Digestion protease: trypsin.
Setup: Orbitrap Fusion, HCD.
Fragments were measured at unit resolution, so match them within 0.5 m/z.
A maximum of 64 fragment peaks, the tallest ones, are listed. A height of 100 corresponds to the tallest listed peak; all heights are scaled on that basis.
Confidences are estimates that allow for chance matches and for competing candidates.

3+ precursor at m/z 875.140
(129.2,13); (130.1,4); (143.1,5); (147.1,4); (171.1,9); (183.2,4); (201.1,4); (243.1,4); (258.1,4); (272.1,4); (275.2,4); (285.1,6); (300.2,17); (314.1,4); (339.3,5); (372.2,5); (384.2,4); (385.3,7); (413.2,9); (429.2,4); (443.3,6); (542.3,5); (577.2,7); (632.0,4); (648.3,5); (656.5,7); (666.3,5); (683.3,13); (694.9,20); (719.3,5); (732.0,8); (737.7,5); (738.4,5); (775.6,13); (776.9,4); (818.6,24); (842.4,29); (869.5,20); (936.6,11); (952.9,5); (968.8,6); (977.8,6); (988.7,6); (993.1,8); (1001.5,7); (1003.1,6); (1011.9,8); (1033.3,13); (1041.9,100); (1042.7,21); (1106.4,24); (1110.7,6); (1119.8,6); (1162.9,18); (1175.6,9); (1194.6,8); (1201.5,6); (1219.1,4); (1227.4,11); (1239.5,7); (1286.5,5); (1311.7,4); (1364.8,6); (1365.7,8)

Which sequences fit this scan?
VAELEPLKEQLRGAQELAASSQQK, probability 0.99

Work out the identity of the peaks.
  1041.9 y19++
  842.4 y23+++
  818.6 y22+++
  1106.4 y20++
  869.5 p-H2O+++
  694.9 y19+++ or b12-H2O++
  1162.9 y21++
  300.2 b3
  683.3 b19+++
  775.6 y21+++
  129.2 y1-H2O
  1227.4 y22++
  936.6 y17++
  413.2 b4
  171.1 b2
  1175.6 b22++
  993.1 y18++
  577.2 y5
  988.7 b18++
  648.3 y6
  719.3 y7
  143.1 a2
  542.3 b5
  147.1 y1
  275.2 y2
  258.1 y2-NH3
  272.1 a3

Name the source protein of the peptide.
Calcium-binding and coiled-coil domain-containing protein 1 (CALCOCO1, Q9P1Z2), residues 335 to 358.

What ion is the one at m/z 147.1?
The peak at m/z 147.1 is the ion y1, which here means the last residue (K), charge 1+.

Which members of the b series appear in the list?
b2, b3, b4, b5, b18, b19 and b22.

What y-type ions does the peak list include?
y1, y2, y5, y6, y7, y17, y18, y19, y20, y21, y22 and y23.